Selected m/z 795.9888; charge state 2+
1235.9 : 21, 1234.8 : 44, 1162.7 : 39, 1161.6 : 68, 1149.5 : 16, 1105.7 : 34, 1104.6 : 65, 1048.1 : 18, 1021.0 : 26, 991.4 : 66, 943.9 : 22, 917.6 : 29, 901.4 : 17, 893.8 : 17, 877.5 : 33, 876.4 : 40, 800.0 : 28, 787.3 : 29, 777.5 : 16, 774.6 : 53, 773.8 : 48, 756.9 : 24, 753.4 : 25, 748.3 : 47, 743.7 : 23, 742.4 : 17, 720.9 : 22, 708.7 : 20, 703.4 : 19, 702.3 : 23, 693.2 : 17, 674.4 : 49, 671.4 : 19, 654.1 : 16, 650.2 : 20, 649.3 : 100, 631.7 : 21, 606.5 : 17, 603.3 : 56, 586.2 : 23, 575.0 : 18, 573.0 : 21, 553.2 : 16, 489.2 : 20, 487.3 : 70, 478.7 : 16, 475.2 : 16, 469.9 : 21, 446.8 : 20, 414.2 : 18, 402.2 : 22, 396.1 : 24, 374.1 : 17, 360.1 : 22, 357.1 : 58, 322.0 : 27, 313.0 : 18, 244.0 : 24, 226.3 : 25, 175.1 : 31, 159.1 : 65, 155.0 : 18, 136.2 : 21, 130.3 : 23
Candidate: TVRPLVILPDAQLR
Posterior probability: 90%
Monoisotopic mass: 1589.9617 Da
Precursor error: +0.8 ppm
Explained intensity: 24%
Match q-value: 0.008
Source protein: Peptide deformylase (def, B7KVW5)
Location: 2-15
Protein's organism: Methylorubrum extorquens
Order taken from the database: T1-R3, P4-L8, P9-D10, A11-L13
Matched peaks: 175.1 -> y1 +R | 487.3 -> y4 +AQL | 1234.8 -> y11 | 357.1 -> b3 +TVR | 446.8 -> b8 2+ | 1104.6 -> b10 +PD | 649.3 -> b6-NH3 | 650.2 -> b6-NH3 M+1 | 1105.7 -> b10 M+1 | 1235.9 -> y11 M+1

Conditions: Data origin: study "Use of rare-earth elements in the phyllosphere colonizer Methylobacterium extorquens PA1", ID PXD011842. The sample was sourced from Methylorubrum extorquens PA1. Recorded for this sample: strain: PA1; material: bacterial cells. Digest: trypsin. Instrument used: Orbitrap Fusion. Fragmentation used: HCD. Fragments were measured at unit resolution, so match them within 0.5 m/z.